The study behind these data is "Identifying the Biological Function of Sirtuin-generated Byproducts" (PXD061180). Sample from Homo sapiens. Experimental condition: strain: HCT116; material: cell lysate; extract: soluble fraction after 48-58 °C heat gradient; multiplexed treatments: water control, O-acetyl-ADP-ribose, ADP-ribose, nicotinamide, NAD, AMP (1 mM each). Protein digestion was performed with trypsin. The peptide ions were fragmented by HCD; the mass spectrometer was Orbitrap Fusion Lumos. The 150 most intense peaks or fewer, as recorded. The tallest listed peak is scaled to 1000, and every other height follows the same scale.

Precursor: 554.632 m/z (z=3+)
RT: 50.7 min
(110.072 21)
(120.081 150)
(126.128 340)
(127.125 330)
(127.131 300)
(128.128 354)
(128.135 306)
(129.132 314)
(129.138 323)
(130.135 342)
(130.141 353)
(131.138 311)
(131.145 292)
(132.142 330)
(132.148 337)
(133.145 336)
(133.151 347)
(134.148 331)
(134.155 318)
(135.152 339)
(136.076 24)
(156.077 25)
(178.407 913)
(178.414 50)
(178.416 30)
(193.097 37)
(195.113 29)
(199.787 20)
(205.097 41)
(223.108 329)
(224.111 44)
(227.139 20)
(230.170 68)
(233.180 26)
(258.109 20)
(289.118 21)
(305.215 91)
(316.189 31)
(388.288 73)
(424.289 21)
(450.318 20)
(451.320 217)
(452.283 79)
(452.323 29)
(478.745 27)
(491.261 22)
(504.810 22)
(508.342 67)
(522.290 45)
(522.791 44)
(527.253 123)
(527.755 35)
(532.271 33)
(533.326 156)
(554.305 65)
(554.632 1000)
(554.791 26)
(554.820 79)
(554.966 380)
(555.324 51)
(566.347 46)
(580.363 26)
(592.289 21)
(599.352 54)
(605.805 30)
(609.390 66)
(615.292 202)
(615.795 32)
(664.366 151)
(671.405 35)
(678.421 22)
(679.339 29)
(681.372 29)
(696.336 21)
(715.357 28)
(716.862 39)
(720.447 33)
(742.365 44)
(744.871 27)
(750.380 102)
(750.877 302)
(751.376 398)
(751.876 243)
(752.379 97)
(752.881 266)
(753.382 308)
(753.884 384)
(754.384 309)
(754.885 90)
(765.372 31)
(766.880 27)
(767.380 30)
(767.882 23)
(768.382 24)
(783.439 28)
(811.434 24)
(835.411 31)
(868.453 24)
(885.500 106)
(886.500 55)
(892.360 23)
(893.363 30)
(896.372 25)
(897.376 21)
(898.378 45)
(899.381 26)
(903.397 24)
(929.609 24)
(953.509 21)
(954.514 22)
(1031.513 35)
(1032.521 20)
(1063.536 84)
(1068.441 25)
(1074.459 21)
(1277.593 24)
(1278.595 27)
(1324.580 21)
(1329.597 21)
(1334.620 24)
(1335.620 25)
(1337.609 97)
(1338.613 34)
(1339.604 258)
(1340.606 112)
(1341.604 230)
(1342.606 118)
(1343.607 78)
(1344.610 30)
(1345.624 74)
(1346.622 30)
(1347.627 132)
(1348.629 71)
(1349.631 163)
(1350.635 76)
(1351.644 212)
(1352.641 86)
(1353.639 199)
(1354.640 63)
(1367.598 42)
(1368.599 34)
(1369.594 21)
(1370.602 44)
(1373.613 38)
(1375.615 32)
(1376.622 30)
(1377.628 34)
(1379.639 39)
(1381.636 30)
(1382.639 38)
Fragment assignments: none
Candidates, best first: no confident match
Measured neutral mass: 1660.874 Da